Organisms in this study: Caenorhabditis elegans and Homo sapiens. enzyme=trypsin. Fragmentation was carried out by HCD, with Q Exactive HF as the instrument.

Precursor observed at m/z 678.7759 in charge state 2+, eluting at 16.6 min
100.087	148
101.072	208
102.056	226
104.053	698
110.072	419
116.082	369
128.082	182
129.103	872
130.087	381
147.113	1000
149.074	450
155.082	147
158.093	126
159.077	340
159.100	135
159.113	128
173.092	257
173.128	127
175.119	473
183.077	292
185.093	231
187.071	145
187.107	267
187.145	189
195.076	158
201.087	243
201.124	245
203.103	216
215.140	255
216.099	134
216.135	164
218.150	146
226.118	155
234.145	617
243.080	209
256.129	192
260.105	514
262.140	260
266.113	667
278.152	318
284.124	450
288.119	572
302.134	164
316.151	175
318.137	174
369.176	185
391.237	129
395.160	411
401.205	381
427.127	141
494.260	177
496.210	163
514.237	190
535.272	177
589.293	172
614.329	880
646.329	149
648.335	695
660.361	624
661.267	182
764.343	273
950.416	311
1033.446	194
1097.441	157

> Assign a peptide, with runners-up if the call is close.
1) MQM[+15.9949]GEGGDSSVDK (very strong)

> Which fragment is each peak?
immonium Q 101.072
immonium E 102.056
immonium M 104.053
y1-H2O 129.103
y1-NH3 130.087
y1 147.113
b2-NH3 243.080
b2 260.105
y2 262.140
int. SVD-H2O 284.124
int. SVD 302.134
y5 535.272
y8 764.343
y11-CH4SO 1033.446
y11 1097.441

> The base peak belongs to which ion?
m/z 147.113: y1, the last residue (K), charge 1+.

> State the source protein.
Signal recognition particle subunit SRP68 (srpa-68, Q20822, Caenorhabditis elegans), residues 240 to 252.

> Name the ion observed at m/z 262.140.
m/z 262.140 = y2; the last 2 residues (DK), charge 1+.

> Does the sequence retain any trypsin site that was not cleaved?
No, none.